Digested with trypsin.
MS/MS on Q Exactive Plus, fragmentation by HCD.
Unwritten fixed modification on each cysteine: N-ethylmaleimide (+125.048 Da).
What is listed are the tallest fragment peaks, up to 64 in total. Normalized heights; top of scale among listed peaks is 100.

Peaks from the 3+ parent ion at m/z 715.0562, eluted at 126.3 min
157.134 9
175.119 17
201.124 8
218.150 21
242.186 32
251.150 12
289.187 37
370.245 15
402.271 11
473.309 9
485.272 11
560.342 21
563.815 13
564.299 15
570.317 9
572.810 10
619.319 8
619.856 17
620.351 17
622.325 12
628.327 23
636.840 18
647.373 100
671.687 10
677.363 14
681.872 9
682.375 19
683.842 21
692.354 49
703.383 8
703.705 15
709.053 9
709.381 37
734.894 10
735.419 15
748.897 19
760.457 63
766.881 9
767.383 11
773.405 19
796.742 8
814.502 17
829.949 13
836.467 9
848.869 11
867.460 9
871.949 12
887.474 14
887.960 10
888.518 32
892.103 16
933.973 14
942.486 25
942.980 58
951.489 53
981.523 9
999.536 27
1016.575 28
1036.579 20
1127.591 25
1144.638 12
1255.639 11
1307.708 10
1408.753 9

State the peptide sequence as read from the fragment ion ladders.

With m/z 715.0562 and charge 3+, the precursor has a neutral mass of 2142.147 Da.

The y-ion series, read from the C-terminus, with a start of 19.018 (water plus a proton):
y2 218.150: +199.132 = a gap that may be A + K (this step gives no order)
y3 289.187: +71.037 = A
y4 402.271: +113.084 = L/I
y5 473.309: +71.038 = A
y6 560.342: +87.033 = S
y7 647.373: +87.031 = S
y8 760.457: +113.084 = L/I
y9 888.518: +128.061 = Q
y10 1016.575: +128.057 = Q
y11 1144.638: +128.063 = Q
y12 1307.708: +163.070 = Y
y13 1408.753: +101.045 = T
Subtract the last y ion from the whole peptide (MH+): 734.40 = an unresolved gap

b-ion ladder, read starting at the N-terminus, from a single proton (1.007):
b2 242.186: +241.179 = a gap that may be K + L/I (this step gives no order)
b3 370.245: +128.059 = Q
b4 485.272: +115.027 = D
b6 735.419: +250.147 = a gap that may be H + L/I (this step gives no order)
b7 836.467: +101.048 = T
b8 999.536: +163.069 = Y
b9 1127.591: +128.055 = Q
b10 1255.639: +128.048 = Q

Combined: [gap 241.179]QD[gap 250.147]TYQQQLSSALA[gap 199.132]. These steps give only the mass of each gap. Any L could be I.

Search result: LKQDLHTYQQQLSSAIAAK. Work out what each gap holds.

Gap 241.179 -> LK (241.179)
Gap 250.147 -> LH (250.143)
Gap 199.132 -> AK (199.132)
Calculated mass 2142.143 Da; observed 2142.147 Da.

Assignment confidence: 0.99
Peak labels: {"647.373": "y7", "760.457": "y8", "942.980": "y17-NH3^2", "951.489": "y17^2", "692.354": "b11^2", "289.187": "y3", "709.381": "precursor-NH3^3", "242.186": "b2", "888.518": "y9", "1016.575": "y10", "999.536": "b8", "942.486": "y17-H2O^2", "1127.591": "b9", "628.327": "b10^2", "218.150": "y2", "683.842": "b11-NH3^2", "560.342": "y6", "773.405": "y14^2", "748.897": "b12^2", "735.419": "b6", "370.245": "b3", "564.299": "b9^2", "677.363": "y18^3", "829.949": "y15^2", "563.815": "y11-H2O^2", "1144.638": "y11", "251.150": "int(LH)", "402.271": "y4", "1255.639": "b10", "485.272": "b4", "1307.708": "y12", "1408.753": "y13", "836.467": "b7", "473.309": "y5", "981.523": "b8-H2O", "709.053": "precursor-H2O^3", "619.319": "b10-H2O^2", "201.124": "y2-NH3"}